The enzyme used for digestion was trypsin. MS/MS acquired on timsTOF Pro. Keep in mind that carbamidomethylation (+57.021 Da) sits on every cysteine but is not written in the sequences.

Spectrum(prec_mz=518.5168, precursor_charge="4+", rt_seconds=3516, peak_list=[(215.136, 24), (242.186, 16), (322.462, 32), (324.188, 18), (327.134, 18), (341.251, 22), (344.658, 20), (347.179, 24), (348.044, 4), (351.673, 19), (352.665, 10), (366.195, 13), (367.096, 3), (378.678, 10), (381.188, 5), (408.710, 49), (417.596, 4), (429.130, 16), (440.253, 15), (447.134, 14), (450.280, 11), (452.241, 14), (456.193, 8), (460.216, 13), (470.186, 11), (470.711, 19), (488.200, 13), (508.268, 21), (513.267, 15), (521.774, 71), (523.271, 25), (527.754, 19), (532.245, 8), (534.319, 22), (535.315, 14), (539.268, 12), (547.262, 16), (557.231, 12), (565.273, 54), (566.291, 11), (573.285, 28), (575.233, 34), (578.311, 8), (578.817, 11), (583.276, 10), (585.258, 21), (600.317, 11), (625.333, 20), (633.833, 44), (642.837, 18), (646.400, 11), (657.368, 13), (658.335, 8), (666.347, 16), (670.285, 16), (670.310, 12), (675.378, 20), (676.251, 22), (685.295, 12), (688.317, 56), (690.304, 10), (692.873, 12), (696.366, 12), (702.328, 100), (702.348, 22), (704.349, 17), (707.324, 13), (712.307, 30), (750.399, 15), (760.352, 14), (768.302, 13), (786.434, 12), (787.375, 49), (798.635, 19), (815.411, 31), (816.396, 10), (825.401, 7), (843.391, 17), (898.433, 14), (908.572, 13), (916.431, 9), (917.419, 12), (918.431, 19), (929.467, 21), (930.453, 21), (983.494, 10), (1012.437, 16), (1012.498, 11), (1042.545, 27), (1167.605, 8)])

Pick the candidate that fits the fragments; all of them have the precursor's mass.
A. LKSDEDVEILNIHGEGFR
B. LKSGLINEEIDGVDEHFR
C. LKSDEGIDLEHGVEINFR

Final answer: A, LKSDEDVEILNIHGEGFR. b and y ions matched: 15 for A, 1 for B and 2 for C.

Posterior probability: 99%
Peak labels: b2+ = 242.186; b6++ = 344.658; y6++ = 351.673; SDED internal = 447.134; y9-NH3++ = 513.267; y9++ = 521.774; y5-H2O+ = 547.262; y5+ = 565.273; b5+ = 573.285; y10++ = 578.311; y10++ iso1 = 578.817; y11-H2O++ = 633.833; y11++ = 642.837; b6-H2O+ = 670.310; y6-NH3+ = 685.295; b6+ = 688.317; y6+ = 702.328; b7+ = 787.375; y7+ = 815.411; b8+ = 916.431; y8+ = 929.467; b9-NH3+ = 1012.498; y9+ = 1042.545